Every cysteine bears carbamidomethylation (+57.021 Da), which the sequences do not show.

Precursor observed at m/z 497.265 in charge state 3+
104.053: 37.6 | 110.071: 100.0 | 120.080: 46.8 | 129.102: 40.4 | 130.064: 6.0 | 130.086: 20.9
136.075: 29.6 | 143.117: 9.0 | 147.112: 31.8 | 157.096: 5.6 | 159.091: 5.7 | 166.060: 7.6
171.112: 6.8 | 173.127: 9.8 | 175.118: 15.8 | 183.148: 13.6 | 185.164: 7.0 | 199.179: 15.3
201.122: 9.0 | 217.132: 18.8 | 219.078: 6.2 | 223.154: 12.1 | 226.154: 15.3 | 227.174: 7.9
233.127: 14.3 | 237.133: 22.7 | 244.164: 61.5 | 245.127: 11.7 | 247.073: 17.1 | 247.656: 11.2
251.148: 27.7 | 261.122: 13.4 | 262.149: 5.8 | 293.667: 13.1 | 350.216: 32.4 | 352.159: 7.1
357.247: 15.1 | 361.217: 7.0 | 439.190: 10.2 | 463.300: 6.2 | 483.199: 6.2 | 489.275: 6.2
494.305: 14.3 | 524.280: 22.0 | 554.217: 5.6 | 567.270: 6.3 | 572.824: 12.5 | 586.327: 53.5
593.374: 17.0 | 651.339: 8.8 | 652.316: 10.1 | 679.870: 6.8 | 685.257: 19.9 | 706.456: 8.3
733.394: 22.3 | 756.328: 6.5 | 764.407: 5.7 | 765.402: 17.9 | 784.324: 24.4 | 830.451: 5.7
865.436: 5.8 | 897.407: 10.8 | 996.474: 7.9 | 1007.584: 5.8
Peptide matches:
- MDVHSDVIVHLPK (confidence 0.99)
PTMs: none
Calculated monoisotopic mass: 1488.7759 Da
Share of listed intensity explained: 58%
Cleavages seen: 11 of 12
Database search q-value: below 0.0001
Source protein: Leukocyte elastase inhibitor (SERPINB1, A0A671VW89)
Location: 321-333
Order not shown by the fragments: S5-D6
Identified fragments:
  147.11 y1
  244.16 y2
  357.25 y3
  494.31 y4
  247.66 y4²⁺
  593.37 y5
  706.46 y6
  1007.58 y9
  572.82 y10²⁺
  679.87 y12²⁺
  247.07 b2
  483.20 b4
  685.26 b6
  784.32 b7
  897.41 b8
  996.47 b9
  567.27 b10²⁺
  129.10 y1-H2O
  130.09 y1-NH3
  226.15 y2-H2O
  219.08 a2
  756.33 a7
  223.15 HL-CO internal
  237.13 VH internal
  251.15 HL internal
  350.22 IVH internal
  352.16 DVH internal
  439.19 DVHS internal
  463.30 IVHL internal
  104.05 immonium M
  110.07 immonium H

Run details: The sample derives from Sparus aurata. Experimental condition: material: skin mucus; treatment: hypoxia. Proteins were proteolysed with trypsin. Recorded on Q Exactive.